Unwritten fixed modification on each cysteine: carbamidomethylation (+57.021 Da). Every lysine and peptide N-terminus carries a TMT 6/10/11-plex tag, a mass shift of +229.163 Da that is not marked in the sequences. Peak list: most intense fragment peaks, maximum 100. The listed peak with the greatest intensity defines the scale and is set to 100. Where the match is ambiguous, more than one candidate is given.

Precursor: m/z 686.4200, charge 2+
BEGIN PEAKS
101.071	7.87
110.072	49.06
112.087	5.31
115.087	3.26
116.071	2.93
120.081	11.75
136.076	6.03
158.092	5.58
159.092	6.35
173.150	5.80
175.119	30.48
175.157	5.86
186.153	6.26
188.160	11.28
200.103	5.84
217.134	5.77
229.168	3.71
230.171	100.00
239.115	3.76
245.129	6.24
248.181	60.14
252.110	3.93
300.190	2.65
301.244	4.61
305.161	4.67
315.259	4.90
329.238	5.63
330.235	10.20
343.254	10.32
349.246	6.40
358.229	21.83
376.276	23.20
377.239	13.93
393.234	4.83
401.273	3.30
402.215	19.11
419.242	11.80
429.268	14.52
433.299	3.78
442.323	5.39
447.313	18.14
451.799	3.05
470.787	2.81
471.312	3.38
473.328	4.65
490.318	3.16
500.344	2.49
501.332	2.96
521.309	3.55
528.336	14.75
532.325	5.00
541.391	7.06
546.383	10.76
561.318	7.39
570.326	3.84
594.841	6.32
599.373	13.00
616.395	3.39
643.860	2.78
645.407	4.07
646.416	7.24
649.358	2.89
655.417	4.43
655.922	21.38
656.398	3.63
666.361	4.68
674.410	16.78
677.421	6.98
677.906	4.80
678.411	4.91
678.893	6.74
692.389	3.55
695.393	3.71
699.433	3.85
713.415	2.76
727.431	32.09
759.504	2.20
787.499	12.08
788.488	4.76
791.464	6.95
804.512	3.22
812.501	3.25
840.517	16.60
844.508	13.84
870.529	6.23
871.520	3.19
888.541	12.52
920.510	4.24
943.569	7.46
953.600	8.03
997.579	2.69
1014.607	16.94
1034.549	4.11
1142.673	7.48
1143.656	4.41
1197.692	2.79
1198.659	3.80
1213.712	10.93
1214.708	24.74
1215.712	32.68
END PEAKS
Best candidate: QAVAQILPFR, 0.99
Chemical formula: C61[13C]4H107N16[15N]O15; Explained intensity: 41%; Cleavages seen: 8 of 9; Species: Homo sapiens; Measured neutral mass: 1370.825 Da; Stretches of unproven order: P8-F9
Matched peaks:
immonium Q: 101.071
immonium R-NH3: 112.087
immonium F: 120.081
y1-NH3: 158.092
y1: 175.119
cleaved tag: 230.171
y2-NH3: 305.161
a1: 330.235
b1: 358.229
a2: 401.273
y3-NH3: 402.215
y3: 419.242
b2: 429.268
a3: 500.344
b3: 528.336
y4: 532.325
b4: 599.373
y5: 645.407
p-H2O(2+): 677.421
p-NH3(2+): 677.906
p-NH3(2+) M+1: 678.411
a5: 699.433
b5: 727.431
b6: 840.517
y7: 844.508
y8: 943.569
b7: 953.600
y9-NH3: 997.579
y9: 1014.607

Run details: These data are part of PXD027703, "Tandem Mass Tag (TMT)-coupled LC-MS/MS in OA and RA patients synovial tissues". The sample originates from Homo sapiens. Quantitative proteomics comparing synovial tissue from rheumatoid arthritis and osteoarthritis patients undergoing joint replacement. Patient samples were pooled into three groups per disease, TMT-labelled, combined into one multiplex and fractionated by high pH reversed phase; each run is one fraction of the mixed sample. Experimental condition: run type: fraction series; material: synovial tissue; mixed groups: rheumatoid arthritis pools and osteoarthritis pools; extract: high pH reversed-phase peptide fraction. Peptides were produced with trypsin as the protease. MS instrument: Q Exactive | fragmentation: HCD.